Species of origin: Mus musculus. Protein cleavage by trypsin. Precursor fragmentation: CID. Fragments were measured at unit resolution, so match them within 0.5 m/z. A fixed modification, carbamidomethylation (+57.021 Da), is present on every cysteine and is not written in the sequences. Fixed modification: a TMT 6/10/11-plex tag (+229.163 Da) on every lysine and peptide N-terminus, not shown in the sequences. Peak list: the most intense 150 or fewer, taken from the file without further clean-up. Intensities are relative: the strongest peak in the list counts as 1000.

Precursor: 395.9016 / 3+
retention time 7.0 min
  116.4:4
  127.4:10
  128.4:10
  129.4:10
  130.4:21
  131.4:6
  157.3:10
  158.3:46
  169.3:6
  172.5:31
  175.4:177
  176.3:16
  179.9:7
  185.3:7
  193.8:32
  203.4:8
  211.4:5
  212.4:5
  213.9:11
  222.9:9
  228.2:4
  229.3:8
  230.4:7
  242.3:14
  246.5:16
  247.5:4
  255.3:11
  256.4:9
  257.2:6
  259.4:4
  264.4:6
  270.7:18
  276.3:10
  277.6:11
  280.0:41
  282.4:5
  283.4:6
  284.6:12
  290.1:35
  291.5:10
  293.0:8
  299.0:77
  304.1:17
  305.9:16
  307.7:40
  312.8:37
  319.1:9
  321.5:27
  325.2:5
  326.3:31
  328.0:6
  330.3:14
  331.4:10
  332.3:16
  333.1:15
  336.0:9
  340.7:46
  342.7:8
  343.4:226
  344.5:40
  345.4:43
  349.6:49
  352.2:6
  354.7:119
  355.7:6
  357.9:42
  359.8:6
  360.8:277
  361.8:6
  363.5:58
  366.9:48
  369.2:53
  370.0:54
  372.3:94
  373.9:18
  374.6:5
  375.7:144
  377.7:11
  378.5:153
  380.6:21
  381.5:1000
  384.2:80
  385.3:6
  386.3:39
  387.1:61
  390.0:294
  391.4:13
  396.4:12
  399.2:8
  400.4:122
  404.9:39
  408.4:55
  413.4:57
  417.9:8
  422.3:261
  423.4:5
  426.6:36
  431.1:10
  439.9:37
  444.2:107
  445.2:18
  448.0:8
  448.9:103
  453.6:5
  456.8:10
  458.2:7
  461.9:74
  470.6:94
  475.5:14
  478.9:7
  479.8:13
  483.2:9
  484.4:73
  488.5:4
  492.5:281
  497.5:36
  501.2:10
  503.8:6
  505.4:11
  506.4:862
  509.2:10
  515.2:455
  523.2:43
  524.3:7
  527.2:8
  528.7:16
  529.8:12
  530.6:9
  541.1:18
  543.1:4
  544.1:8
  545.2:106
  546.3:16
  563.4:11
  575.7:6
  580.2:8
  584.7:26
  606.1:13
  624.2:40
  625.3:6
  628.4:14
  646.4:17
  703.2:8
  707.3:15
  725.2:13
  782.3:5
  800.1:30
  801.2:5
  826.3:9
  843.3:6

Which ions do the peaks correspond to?
175.4 y1, 343.4 y3, 444.2 y4, 545.2 y5, 386.3 b1, 321.5 b4 2+, 422.3 b6 2+, 470.6 b7 2+, 506.4 b8 2+, 390.0 prec-H2O 3+, 445.2 y4 iso1, 546.3 y5 iso1

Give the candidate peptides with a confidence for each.
#1 RPGTTTPAR 99%

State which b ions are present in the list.
b1, b4, b6, b7 and b8.

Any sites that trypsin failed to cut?
Count: 0.